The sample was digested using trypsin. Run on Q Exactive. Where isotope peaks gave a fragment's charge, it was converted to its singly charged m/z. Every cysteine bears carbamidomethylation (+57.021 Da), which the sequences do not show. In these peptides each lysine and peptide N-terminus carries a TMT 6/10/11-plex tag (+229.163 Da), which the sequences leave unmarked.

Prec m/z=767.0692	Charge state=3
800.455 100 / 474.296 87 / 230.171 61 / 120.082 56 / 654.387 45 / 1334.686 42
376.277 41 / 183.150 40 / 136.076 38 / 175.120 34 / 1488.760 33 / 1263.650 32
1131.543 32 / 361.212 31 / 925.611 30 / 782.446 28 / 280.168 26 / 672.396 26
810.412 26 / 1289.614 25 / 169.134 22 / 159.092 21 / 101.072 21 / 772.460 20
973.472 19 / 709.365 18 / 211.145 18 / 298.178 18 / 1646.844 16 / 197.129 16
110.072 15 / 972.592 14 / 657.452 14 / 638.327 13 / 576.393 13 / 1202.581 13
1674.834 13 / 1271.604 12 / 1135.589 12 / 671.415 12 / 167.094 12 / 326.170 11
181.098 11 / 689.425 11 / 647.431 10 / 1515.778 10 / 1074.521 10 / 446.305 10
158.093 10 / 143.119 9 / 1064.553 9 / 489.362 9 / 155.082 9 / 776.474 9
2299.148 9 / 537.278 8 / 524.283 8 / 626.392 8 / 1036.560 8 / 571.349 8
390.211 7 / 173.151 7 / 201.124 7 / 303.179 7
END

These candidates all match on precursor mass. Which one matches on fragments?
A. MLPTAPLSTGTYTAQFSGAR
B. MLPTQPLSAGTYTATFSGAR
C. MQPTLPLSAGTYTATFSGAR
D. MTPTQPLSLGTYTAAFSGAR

B.

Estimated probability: 99%
Ions assigned: 101.07 -> imm Q; 120.08 -> imm F; 136.08 -> imm Y; 158.09 -> y1-NH3+; 175.12 -> y1+; 183.15 -> internal-LP-CO; 201.12 -> internal-LS; 211.15 -> internal-LP; 230.17 -> whole tag; 280.17 -> internal-PLS-H2O; 298.18 -> internal-PLS; 303.18 -> y3+; 361.21 -> b1+; 390.21 -> y4+; 446.31 -> a2+; 474.30 -> b2+; 537.28 -> y5+; 571.35 -> b3+; 638.33 -> y6+; 654.39 -> b4-H2O+; 672.40 -> b4+; 709.37 -> y7+; 772.46 -> a5+; 782.45 -> b5-H2O+; 800.46 -> b5+; 810.41 -> y8+; 973.47 -> y9+; 1074.52 -> y10+; 1131.54 -> y11+; 1202.58 -> y12+; 1271.60 -> y13-H2O+; 1289.61 -> y13+